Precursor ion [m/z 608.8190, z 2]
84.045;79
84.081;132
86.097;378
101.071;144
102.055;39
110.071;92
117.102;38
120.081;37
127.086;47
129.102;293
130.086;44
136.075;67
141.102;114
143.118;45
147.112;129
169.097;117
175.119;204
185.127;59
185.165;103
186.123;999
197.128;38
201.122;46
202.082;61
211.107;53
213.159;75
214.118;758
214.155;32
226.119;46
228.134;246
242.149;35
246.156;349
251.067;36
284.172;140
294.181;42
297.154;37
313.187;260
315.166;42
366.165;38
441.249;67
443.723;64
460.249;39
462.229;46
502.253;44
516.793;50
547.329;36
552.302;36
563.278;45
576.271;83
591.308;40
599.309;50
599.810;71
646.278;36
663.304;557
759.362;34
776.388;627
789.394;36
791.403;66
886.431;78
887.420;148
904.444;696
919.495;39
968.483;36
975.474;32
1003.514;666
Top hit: NVVQISNTDAR - 0.99
Modified residues: none
Precursor mass error: +2.2 ppm
Cleavages seen: 8 of 10
Ion assignments:
84.045;79 <Imm-Q-NH3>
84.081;132 <?>
86.097;378 <Imm-L/I>
101.071;144 <Imm-Q>
102.055;39 <?>
110.071;92 <?>
117.102;38 <?>
120.081;37 <?>
127.086;47 <?>
129.102;293 <?>
130.086;44 <?>
136.075;67 <?>
141.102;114 <?>
143.118;45 <?>
147.112;129 <?>
169.097;117 <?>
175.119;204 <y1>
185.127;59 <?>
185.165;103 <?>
186.123;999 <a2>
197.128;38 <?>
201.122;46 <internal IS>
202.082;61 <internal SN>
211.107;53 <?>
213.159;75 <?>
214.118;758 <b2>
214.155;32 <internal QI-CO>
226.119;46 <?>
228.134;246 <internal VQ>
242.149;35 <internal QI>
246.156;349 <y2>
251.067;36 <?>
284.172;140 <?>
294.181;42 <?>
297.154;37 <internal ISN-H2O>
313.187;260 <b3>
315.166;42 <internal ISN>
366.165;38 <?>
441.249;67 <b4>
443.723;64 <y8-H2O++>
460.249;39 <?>
462.229;46 <y4>
502.253;44 <?>
516.793;50 <?>
547.329;36 <?>
552.302;36 <?>
563.278;45 <?>
576.271;83 <y5>
591.308;40 <?>
599.309;50 <?>
599.810;71 <prec-H2O++>
646.278;36 <y6-NH3>
663.304;557 <y6>
759.362;34 <y7-NH3>
776.388;627 <y7>
789.394;36 <?>
791.403;66 <?>
886.431;78 <y8-H2O>
887.420;148 <y8-NH3>
904.444;696 <y8>
919.495;39 <?>
968.483;36 <?>
975.474;32 <?>
1003.514;666 <y9>

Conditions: Proteolysis was carried out with trypsin. Fragmentation: HCD; instrument: Orbitrap Fusion.